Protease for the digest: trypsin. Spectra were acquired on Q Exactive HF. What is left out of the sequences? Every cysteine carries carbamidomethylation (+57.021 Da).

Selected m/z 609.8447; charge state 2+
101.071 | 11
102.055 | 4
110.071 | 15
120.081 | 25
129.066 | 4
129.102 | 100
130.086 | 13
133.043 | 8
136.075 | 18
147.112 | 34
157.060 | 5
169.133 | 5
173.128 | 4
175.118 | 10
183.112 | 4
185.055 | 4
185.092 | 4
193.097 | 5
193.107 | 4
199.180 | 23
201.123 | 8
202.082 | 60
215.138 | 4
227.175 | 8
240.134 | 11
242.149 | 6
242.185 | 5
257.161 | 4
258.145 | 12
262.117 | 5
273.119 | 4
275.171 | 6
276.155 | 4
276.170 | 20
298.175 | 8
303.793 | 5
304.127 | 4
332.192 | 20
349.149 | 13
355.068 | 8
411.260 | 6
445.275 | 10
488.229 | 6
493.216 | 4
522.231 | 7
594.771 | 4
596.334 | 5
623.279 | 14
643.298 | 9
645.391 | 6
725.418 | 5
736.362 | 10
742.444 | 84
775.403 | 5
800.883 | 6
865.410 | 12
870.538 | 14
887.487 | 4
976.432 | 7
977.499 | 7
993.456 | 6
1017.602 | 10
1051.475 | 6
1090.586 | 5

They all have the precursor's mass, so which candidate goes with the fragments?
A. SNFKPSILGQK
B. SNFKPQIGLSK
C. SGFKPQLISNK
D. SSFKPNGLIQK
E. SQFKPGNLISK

Best fit: A
Matched b and y fragment ions: 10 for A, 7 for B, 1 for C, 2 for D and 1 for E.

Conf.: 99%
Peaks accounted for:
mz,ion
101.071,imm(Q)
120.081,imm(F)
129.102,y1-H2O
130.086,y1-NH3
147.112,y1
173.128,int. SI-CO
183.112,int. SI-H2O
185.055,b2-NH3
185.092,int. PS
199.180,int. IL-CO
201.123,int. SI
202.082,b2
227.175,int. IL
257.161,y2-H2O
258.145,y2-NH3
262.117,int. NF
275.171,y2
276.170,int. FK
298.175,int. PSI
332.192,y3
349.149,b3
411.260,int. PSIL
445.275,y4
596.334,int. PSILGQ
645.391,y6
725.418,y7-NH3
742.444,y7
870.538,y8
1017.602,y9